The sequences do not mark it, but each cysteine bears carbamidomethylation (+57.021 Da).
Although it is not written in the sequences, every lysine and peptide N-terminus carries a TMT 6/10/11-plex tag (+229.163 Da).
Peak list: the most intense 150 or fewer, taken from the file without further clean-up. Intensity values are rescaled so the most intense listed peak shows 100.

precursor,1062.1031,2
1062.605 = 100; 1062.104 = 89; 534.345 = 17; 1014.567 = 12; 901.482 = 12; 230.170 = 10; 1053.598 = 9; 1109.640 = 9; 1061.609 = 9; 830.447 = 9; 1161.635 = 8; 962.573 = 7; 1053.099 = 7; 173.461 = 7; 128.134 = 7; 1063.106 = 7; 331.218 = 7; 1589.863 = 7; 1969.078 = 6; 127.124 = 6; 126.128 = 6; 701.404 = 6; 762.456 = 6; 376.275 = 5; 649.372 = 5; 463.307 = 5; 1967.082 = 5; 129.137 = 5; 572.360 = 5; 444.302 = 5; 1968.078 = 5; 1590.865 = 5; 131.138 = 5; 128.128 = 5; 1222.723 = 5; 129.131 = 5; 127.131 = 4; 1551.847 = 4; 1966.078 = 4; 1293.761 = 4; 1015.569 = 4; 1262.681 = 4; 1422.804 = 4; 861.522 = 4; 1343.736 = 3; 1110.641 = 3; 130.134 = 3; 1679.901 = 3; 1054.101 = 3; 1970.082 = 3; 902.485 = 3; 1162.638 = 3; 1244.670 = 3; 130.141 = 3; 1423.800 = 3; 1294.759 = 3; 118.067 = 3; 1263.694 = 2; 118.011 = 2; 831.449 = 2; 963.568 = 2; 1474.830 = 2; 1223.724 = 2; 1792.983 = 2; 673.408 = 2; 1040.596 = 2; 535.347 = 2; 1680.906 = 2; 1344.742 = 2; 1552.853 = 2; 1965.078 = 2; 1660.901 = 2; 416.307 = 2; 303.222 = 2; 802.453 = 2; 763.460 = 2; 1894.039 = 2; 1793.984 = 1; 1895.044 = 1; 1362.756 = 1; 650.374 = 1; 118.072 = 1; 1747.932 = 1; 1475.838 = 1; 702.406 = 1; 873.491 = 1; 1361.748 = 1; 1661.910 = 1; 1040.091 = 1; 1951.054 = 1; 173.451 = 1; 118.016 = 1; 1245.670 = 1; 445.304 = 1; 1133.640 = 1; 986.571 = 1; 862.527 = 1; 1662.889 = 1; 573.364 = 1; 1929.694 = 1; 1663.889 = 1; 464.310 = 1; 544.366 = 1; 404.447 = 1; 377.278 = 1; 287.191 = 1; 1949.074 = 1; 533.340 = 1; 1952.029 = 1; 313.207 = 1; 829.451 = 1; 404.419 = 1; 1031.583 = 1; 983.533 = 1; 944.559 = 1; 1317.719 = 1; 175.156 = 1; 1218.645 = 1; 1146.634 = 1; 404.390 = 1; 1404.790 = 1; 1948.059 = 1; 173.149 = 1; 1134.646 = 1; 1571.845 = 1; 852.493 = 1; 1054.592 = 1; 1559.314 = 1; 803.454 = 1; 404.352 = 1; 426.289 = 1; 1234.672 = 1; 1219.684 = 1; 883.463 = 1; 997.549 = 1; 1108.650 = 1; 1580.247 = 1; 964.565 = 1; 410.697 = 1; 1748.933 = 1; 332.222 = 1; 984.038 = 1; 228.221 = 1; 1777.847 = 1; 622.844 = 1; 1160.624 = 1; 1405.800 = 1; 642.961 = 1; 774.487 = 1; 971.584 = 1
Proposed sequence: TIQEEALFTVLDASK (near certain, 99%)
Chemical formula: C90[13C]8H161N19[15N]2O30 | Precursor mass error: -0.5 ppm | Intensity explained: 87% | Bond coverage: 14 of 14 | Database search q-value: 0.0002 | From protein: Dynein axonemal heavy chain 8 (DNAH8, Q96JB1) | Residues: 34-48 | Stretches of unproven order: none
Peak assignments: 1062.605 (precursor 2+ isotope); 1062.104 (precursor 2+); 534.345 (y3); 1014.567 (b7); 901.482 (b6); 230.170 (intact tag); 1053.598 (precursor-H2O 2+ isotope); 1109.640 (y8); 830.447 (b5); 1161.635 (b8); 962.573 (y7); 1053.099 (precursor-H2O 2+); 128.134 (reporter); 1063.106 (precursor 2+ 2nd isotope); 331.218 (b1); 1589.863 (b12); 127.124 (reporter); 126.128 (reporter); 701.404 (b4); 762.456 (y5); 376.275 (y1); 649.372 (y4); 463.307 (y2); 129.137 (reporter); 572.360 (b3); 444.302 (b2); 1590.865 (b12 isotope); 131.138 (reporter); 128.128 (reporter); 1222.723 (y9); 129.131 (reporter); 127.131 (reporter); 1551.847 (y12); 1293.761 (y10); 1015.569 (b7 isotope); 1262.681 (b9); 1422.804 (y11); 861.522 (y6); 1343.736 (b10-H2O); 1110.641 (y8 isotope); 130.134 (reporter); 1679.901 (y13); 1054.101 (precursor-H2O 2+ 2nd isotope); 902.485 (b6 isotope); 1162.638 (b8 isotope); 1244.670 (b9-H2O); 130.141 (reporter); 1423.800 (y11 isotope); 1294.759 (y10 isotope); 1263.694 (b9 isotope); 831.449 (b5 isotope); 963.568 (y7 isotope); 1474.830 (b11); 1223.724 (y9 isotope); 1792.983 (y14); 673.408 (a4); 535.347 (y3 isotope); 1680.906 (y13 isotope); 1344.742 (b10-H2O isotope); 1552.853 (y12 isotope); 1660.901 (b13); 416.307 (a2); 303.222 (a1); 802.453 (a5); 763.460 (y5 isotope); 1793.984 (y14 isotope); 1362.756 (b10 isotope); 650.374 (y4 isotope); 1747.932 (b14); 1475.838 (b11 isotope); 702.406 (b4 isotope); 873.491 (a6); 1361.748 (b10); 1661.910 (b13 isotope); 1245.670 (b9-H2O isotope); 445.304 (b2 isotope); 1133.640 (a8); 986.571 (a7); 862.527 (y6 isotope); 1662.889 (y13-NH3); 573.364 (b3 isotope); 1663.889 (y13-NH3 isotope); 464.310 (y2 isotope); 544.366 (a3); 377.278 (y1 isotope); 944.559 (y7-H2O); 1404.790 (y11-H2O); 1134.646 (a8 isotope); 1571.845 (b12-H2O); 803.454 (a5 isotope); 426.289 (b2-H2O); 997.549 (b7-NH3); 964.565 (y7 2nd isotope); 1748.933 (b14 isotope); 332.222 (b1 isotope); 1405.800 (y11-H2O isotope)

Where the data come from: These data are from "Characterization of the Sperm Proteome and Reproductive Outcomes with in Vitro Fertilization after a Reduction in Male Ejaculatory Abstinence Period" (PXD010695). The sample originates from Homo sapiens. Sample details: material: sperm from semen; clinical group: normal. enzyme=trypsin. Tandem mass spectra were obtained on Orbitrap Fusion by means of HCD fragmentation.